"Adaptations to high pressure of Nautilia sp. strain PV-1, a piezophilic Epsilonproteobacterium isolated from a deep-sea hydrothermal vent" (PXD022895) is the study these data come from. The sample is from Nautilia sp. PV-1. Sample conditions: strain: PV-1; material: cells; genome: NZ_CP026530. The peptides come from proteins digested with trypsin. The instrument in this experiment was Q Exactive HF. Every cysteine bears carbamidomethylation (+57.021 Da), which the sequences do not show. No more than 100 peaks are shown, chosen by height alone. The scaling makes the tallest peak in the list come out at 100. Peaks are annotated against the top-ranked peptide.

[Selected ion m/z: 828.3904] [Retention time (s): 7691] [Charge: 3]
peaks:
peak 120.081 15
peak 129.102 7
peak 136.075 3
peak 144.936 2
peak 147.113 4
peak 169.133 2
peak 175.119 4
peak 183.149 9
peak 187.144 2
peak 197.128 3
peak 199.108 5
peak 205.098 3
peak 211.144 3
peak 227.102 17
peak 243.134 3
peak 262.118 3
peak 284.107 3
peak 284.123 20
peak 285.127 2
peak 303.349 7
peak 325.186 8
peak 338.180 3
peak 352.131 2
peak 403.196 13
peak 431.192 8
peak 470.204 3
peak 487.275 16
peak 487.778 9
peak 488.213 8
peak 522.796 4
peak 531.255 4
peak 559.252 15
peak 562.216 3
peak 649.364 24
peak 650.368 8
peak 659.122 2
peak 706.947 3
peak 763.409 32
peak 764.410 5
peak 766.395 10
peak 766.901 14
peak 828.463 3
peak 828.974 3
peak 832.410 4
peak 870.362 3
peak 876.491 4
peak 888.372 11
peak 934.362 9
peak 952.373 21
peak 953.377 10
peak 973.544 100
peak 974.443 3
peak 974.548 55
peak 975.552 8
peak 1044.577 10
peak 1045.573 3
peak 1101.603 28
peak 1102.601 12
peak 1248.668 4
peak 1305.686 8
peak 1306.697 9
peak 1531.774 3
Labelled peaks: y1 at 175.119 | y2 at 338.180 | y5 at 649.364 | y5 2+ at 325.186 | y6 at 763.409 | y7 at 876.491 | y8 at 973.544 | y8 2+ at 487.275 | y9 at 1044.577 | y9 2+ at 522.796 | y10 at 1101.603 | y11 at 1248.668 | y12 at 1305.686 | y14 at 1531.774 | y14 2+ at 766.395 | b5 at 562.216 | b9 at 952.373 | b2-CH4SO at 197.128 | b9-CH4SO at 888.372 | b9-H2O at 934.362 | internal PI-CO at 183.149 | internal PT at 199.108 | internal GF at 205.098 | internal PI at 211.144 | internal PE at 227.102 | internal GFG at 262.118 | internal PEG at 284.123 | internal PEGF at 431.192 | internal PEGFG at 488.213 | internal PEGFGA at 559.252 | Imm-F at 120.081 | Imm-Y at 136.075 | internal PEG 13C at 285.127 | y8 2+ 13C at 487.778 | y5 13C at 650.368 | y6 13C at 764.410 | y14 2+ 13C at 766.901 | b9 13C at 953.377 | y8 13C at 974.548 | y8 13C2 at 975.552 | y9 13C at 1045.573 | y10 13C at 1102.601 | y12 13C at 1306.697
Best hit: LM(ox)DDAM(ox)SGVPEGFGAPINPTIYR
Certainty: 99%
Also possible: none found
Mods: oxidation on M2 and oxidation on M6 | Molecular formula: C108H167N27O36S2 | Mass error: -0.6 ppm | Explained intensity: 88% | Precursor neutral mass: 2482.149 Da